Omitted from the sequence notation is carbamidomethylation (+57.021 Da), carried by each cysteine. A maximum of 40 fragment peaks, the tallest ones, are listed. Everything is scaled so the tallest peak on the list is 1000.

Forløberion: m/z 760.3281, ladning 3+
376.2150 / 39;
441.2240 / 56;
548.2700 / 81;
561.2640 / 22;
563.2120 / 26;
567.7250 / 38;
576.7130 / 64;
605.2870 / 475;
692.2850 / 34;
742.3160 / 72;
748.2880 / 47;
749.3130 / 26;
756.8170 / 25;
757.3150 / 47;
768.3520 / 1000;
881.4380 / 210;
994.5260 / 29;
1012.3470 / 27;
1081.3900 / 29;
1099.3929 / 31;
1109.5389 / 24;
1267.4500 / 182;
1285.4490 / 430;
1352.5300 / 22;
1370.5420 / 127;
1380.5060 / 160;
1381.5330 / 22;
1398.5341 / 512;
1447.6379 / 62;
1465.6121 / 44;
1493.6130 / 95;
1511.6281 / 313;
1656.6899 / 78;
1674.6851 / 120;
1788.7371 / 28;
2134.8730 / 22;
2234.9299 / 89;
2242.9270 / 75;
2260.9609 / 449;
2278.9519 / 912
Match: LDHSEGSFDSADLIYGGDTQK and an aluminium ion in place of three protons (+23.958 Da), position not fixed by the fragments, 90%
Source protein: RagB/SusD domain protein (Fjoh_0404, A5FMX2)
Protein positions: 189-209
Species: Flavobacterium johnsoniae
Neutral mass: 2277.962 Da
What each peak is:
* 376.2150 = y3 +TQK
* 548.2700 = y5 +GD
* 605.2870 = y6 +G
* 768.3520 = y7 +Y
* 881.4380 = y8 +I
* 441.2240 = y8^2
* 994.5260 = y9 +L
* 1109.5389 = y10 +D
* 1012.3470 = b9
* 1099.3929 = b10 +S
* 1285.4490 = b12 +AD
* 1398.5341 = b13 +L
* 1511.6281 = b14 +I
* 1674.6851 = b15 +Y
* 1788.7371 = b17 +GG
* 1081.3900 = b10-H2O
* 576.7130 = b11-H2O^2
* 1267.4500 = b12-H2O
* 1380.5060 = b13-H2O
* 1493.6130 = b14-H2O
* 1656.6899 = b15-H2O
* 1370.5420 = a13

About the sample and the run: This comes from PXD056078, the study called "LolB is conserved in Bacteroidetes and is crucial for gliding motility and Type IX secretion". Source species: Flavobacterium johnsoniae. For digestion, trypsin was used. Instrument used: timsTOF Pro.